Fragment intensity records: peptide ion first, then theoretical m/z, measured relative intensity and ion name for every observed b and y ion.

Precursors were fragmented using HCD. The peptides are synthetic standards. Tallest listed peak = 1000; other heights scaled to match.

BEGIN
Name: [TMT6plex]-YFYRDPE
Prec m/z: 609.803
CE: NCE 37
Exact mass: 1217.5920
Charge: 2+
MZ | Abundance | annotation
148.060 | 10 | y1
245.113 | 420 | y2
360.140 | 50 | y3
393.234 | 150 | b1
430.237 | 200 | b4++
487.750 | 1000 | b5++
516.241 | 20 | y4
536.277 | 30 | b6++
540.302 | 220 | b2
679.305 | 40 | y5
703.365 | 240 | b3
826.373 | 80 | y6
END

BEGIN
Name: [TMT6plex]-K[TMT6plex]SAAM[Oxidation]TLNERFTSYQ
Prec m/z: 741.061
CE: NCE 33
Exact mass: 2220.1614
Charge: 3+
MZ | Abundance | annotation
147.076 | 1000 | y1
294.218 | 190 | b1++
310.140 | 440 | y2
337.734 | 190 | b2++
373.252 | 510 | b3++
397.172 | 50 | y3
408.771 | 740 | b4++
482.289 | 350 | b5++
532.812 | 320 | b6++
587.428 | 130 | b1
589.354 | 220 | b7++
646.376 | 130 | b8++
674.460 | 40 | b2
710.897 | 160 | b9++
745.497 | 80 | b3
788.948 | 70 | b10++
801.389 | 190 | y6
816.534 | 100 | b4
913.006 | 70 | b12++
956.522 | 220 | b13++
1038.053 | 240 | b14++
1044.474 | 340 | y8
1157.559 | 280 | y9
1258.606 | 170 | y10
1405.642 | 40 | y11
END

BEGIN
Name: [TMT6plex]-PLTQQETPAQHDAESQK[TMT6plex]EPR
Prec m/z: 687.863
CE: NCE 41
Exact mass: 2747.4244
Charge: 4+
MZ | Abundance | annotation
175.119 | 160 | y1
272.172 | 1000 | y2
440.307 | 770 | b2
475.914 | 80 | y10+++
487.285 | 130 | y6++
541.355 | 610 | b3
574.630 | 100 | y13+++
587.325 | 600 | y8++
644.838 | 400 | y9++
669.413 | 610 | b4
713.368 | 480 | y10++
777.397 | 180 | y11++
797.472 | 340 | b5
812.916 | 210 | y12++
861.442 | 430 | y13++
926.514 | 330 | b6
973.563 | 70 | y6
1027.562 | 160 | b7
1173.642 | 120 | y8
END

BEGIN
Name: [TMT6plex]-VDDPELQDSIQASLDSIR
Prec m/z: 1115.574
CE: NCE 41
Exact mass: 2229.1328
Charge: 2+
MZ | Abundance | annotation
175.119 | 230 | y1
288.203 | 20 | y2
329.239 | 160 | b1
375.235 | 490 | y3
444.266 | 450 | b2
490.262 | 50 | y4
559.292 | 1000 | b3
603.346 | 20 | y5
690.378 | 30 | y6
761.415 | 50 | y7
785.388 | 180 | b5
889.474 | 20 | y8
898.472 | 90 | b6
1002.558 | 20 | y9
1026.531 | 40 | b7
1089.590 | 200 | y10
1141.557 | 60 | b8
1204.617 | 20 | y11
1228.589 | 20 | b9
1332.675 | 20 | y12
1445.759 | 50 | y13
1671.855 | 180 | y15
END

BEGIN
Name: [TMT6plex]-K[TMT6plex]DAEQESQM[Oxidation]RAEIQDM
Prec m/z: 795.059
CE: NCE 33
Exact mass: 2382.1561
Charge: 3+
MZ | Abundance | annotation
150.058 | 209 | y1
265.085 | 233 | y2
294.218 | 70 | b1++
351.731 | 1000 | b2++
387.250 | 186 | b3++
393.144 | 93 | y3
451.771 | 419 | b4++
506.228 | 23 | y4
515.800 | 326 | b5++
580.322 | 442 | b6++
587.428 | 47 | b1
623.838 | 209 | b7++
687.867 | 163 | b8++
702.455 | 47 | b2
862.409 | 70 | y7
902.535 | 70 | b4
939.475 | 163 | b12++
996.017 | 93 | b13++
1060.046 | 47 | b14++
1117.560 | 47 | b15++
1224.535 | 23 | y10
END

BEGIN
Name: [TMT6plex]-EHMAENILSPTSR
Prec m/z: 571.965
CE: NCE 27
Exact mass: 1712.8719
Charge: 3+
MZ | Abundance | annotation
175.119 | 13 | y1
230.629 | 51 | y4++
248.639 | 25 | b2++
274.145 | 25 | y5++
314.160 | 114 | b3++
349.678 | 177 | b4++
359.213 | 13 | b1
414.200 | 240 | b5++
460.251 | 228 | y4
471.221 | 1000 | b6++
496.272 | 203 | b2
527.763 | 380 | b7++
547.283 | 544 | y5
584.305 | 38 | b8++
627.312 | 51 | b3
627.821 | 25 | b9++
660.367 | 544 | y6
698.349 | 51 | b4
773.452 | 63 | y7
827.392 | 38 | b5
887.495 | 63 | y8
941.435 | 51 | b6
1016.537 | 25 | y9
1054.519 | 13 | b7
END

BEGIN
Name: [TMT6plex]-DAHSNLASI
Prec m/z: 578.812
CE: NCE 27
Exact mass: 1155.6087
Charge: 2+
MZ | Abundance | annotation
132.102 | 10 | y1
219.134 | 70 | y2
290.171 | 20 | y3
320.666 | 30 | b4++
345.197 | 20 | b1
377.688 | 550 | b5++
403.255 | 10 | y4
416.234 | 20 | b2
434.230 | 1000 | b6++
469.748 | 960 | b7++
513.264 | 370 | b8++
553.293 | 80 | b3
640.325 | 30 | b4
754.368 | 30 | b5
867.452 | 30 | b6
938.489 | 30 | b7
END

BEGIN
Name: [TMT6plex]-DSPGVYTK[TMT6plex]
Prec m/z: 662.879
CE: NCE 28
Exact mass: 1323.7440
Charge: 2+
MZ | Abundance | annotation
345.197 | 1000 | b1
376.276 | 350 | y1
432.229 | 950 | b2
447.268 | 50 | y6++
477.323 | 320 | y2
490.784 | 60 | y7++
586.303 | 150 | b4
640.387 | 570 | y3
685.372 | 400 | b5
739.455 | 80 | y4
796.477 | 140 | y5
848.435 | 180 | b6
893.529 | 760 | y6
949.483 | 90 | b7
980.561 | 540 | y7
END

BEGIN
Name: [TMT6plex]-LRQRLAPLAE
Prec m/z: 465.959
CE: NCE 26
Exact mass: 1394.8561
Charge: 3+
MZ | Abundance | annotation
148.060 | 870 | y1
219.098 | 550 | y2
250.181 | 80 | b2++
392.261 | 50 | b4++
429.234 | 60 | y4
448.803 | 50 | b5++
484.322 | 210 | b6++
532.848 | 100 | b7++
589.390 | 1000 | b8++
624.909 | 780 | b9++
END

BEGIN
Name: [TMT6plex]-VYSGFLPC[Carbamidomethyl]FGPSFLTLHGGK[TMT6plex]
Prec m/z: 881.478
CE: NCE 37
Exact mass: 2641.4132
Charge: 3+
MZ | Abundance | annotation
314.192 | 370 | y4++
329.239 | 190 | b1
370.734 | 40 | y5++
376.276 | 170 | y1
421.258 | 60 | y6++
433.297 | 210 | y2
477.800 | 30 | y7++
490.319 | 940 | y3
492.302 | 130 | b2
551.335 | 30 | y8++
579.334 | 110 | b3
627.378 | 660 | y4
636.355 | 220 | b4
643.377 | 50 | y10++
671.888 | 70 | y11++
740.462 | 230 | y5
745.422 | 40 | y12++
783.424 | 750 | b5
825.437 | 30 | y13++
841.509 | 300 | y6
873.964 | 70 | y14++
896.508 | 1000 | b6
954.593 | 110 | y7
1101.662 | 50 | y8
1153.591 | 100 | b8
1285.747 | 40 | y10
1300.660 | 50 | b9
1342.768 | 30 | y11
1357.681 | 90 | b10
END

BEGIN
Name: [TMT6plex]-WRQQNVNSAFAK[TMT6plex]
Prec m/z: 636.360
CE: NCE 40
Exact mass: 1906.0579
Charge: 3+
MZ | Abundance | annotation
286.679 | 130 | b2++
297.694 | 20 | y3++
350.708 | 110 | b3++
376.276 | 780 | y1
414.738 | 140 | b4++
416.250 | 160 | b1
447.313 | 1000 | y2
471.759 | 620 | b5++
521.293 | 190 | b6++
572.351 | 150 | b2
578.315 | 650 | b7++
594.381 | 770 | y3
621.831 | 420 | b8++
657.349 | 260 | b9++
665.418 | 360 | y4
700.409 | 90 | b3
730.883 | 110 | b10++
746.415 | 30 | y11++
752.450 | 340 | y5
766.402 | 40 | b11++
828.468 | 70 | b4
866.493 | 320 | y6
942.511 | 200 | b5
965.562 | 60 | y7
1041.579 | 60 | b6
1079.605 | 30 | y8
1155.622 | 70 | b7
1207.663 | 30 | y9
1242.654 | 50 | b8
1313.691 | 60 | b9
1335.722 | 20 | y10
1460.760 | 20 | b10
1531.797 | 20 | b11
END